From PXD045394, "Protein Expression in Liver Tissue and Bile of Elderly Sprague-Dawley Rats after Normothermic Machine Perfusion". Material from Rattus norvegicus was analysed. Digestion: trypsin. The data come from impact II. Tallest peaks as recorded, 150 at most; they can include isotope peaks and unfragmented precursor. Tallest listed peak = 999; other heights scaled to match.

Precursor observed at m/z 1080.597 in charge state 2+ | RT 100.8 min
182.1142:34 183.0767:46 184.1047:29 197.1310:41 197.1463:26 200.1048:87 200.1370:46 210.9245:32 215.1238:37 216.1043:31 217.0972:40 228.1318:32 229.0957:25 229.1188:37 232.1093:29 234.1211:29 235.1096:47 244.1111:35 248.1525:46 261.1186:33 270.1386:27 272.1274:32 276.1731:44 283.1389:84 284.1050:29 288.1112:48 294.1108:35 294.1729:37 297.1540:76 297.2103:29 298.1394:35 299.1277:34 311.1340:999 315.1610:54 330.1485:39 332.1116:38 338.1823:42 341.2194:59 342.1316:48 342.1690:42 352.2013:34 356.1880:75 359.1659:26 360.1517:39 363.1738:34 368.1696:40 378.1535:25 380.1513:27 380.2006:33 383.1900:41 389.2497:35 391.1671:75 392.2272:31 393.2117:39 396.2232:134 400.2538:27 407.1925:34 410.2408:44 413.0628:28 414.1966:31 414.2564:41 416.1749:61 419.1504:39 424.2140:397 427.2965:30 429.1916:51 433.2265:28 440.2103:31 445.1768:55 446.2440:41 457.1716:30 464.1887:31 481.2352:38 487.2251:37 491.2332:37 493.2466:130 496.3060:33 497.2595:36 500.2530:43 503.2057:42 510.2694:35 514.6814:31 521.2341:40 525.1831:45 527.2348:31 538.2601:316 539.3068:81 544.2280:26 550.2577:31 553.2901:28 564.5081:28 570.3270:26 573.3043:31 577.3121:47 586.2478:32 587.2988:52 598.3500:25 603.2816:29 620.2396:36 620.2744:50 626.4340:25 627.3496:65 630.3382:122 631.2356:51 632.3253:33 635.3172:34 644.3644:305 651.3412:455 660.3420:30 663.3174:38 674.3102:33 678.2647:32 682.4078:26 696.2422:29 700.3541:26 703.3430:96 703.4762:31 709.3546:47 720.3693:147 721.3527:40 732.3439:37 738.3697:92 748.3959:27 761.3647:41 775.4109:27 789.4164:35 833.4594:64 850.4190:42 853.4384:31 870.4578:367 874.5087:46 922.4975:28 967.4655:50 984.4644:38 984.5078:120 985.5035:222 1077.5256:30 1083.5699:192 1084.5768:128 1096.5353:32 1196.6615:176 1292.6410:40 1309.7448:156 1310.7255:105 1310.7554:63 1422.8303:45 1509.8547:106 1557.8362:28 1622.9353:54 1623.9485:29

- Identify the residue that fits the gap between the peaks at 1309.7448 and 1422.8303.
  The spacing comes out at 113.0855. That corresponds to leucine or isoleucine (L/I), residue mass 113.0841.

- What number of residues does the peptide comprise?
  20 residues.

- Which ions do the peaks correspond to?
    389.2497 y3 +LTR
  644.3644 y6 +GPT
  870.4578 y8 +PE
  984.5078 y9 +N
  1083.5699 y10 +V
  1196.6615 y11 +L
  1309.7448 y12 +L
  1422.8303 y13 +I
  1509.8547 y14 +S
  1622.9353 y15 +L
  183.0767 b2 +(pyro)-QA
  311.1340 b3 +Q
  424.2140 b4 +L
  538.2601 b5 +N
  651.3412 b6 +L
  738.3697 b7 +S
  570.3270 y5-NH3
  627.3496 y6-NH3
  853.4384 y8-NH3
  967.4655 y9-NH3
  294.1108 b3-NH3
  407.1925 b4-NH3
  521.2341 b5-NH3
  720.3693 b7-H2O
  721.3527 b7-NH3
  833.4594 b8-H2O
  283.1389 a3
  396.2232 a4
  200.1370 internal LN-CO
  228.1318 internal LN
  341.2194 internal LNL
  440.2103 internal VNPE
  1084.5768 y10 isotope
  1310.7554 y12 isotope
  1623.9485 y15 isotope

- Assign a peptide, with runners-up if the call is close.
  1. (pyro)-QAQLNLSILLVNPEGPTLTR, 99%

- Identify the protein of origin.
  Fatty acid synthase (Fasn, P12785), residues 2208 to 2227.

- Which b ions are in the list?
  b2, b3, b4, b5, b6 and b7.

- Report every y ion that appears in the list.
  y3, y6, y8, y9, y10, y11, y12, y13, y14 and y15.

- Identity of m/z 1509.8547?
  The identity of the m/z 1509.8547 peak is y14: the last 14 residues (SILLVNPEGPTLTR), charge 1+.